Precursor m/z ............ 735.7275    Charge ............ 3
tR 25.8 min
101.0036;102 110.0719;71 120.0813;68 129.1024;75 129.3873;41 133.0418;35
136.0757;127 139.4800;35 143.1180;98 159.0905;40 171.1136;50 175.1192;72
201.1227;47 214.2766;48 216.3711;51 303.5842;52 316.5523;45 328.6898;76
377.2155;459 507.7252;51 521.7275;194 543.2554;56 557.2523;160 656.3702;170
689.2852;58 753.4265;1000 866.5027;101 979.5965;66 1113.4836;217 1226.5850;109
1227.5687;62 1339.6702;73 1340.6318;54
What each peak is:
- imm. H, 110.0719
- imm. Y, 136.0757
- a2, 143.1180
- b2, 171.1136
- y1, 175.1192
- y6++, 328.6898
- y7++, 377.2155
- b9++, 521.7275
- b10++, 557.2523
- y6, 656.3702
- y7, 753.4265
- y8, 866.5027
- y9, 979.5965
- b10, 1113.4836
- b11, 1226.5850
- b12, 1339.6702
Leading candidate: VAYEEAHNQAILLPPTSPVR
Confidence in the match: strong, 90%
Mods: none
Monoisotopic mass: 2204.1590 Da
Share of listed intensity explained: 77%
Bonds covered: 8 of 19
Taxon: Anncaliia algerae
Observed mass: 2204.161 Da
Order not shown by the fragments: V1-A2, Y3-Q9, P15-V19

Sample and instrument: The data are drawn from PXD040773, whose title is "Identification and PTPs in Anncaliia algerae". The sample under study is from Anncaliia algerae. Experimental condition: material: purified polar tubes from germinated spores; extract: total extract: 2.5% SDS with 100 mM DTT. Protease for the digest: trypsin. Instrument: Q Exactive HF (fragmentation by HCD).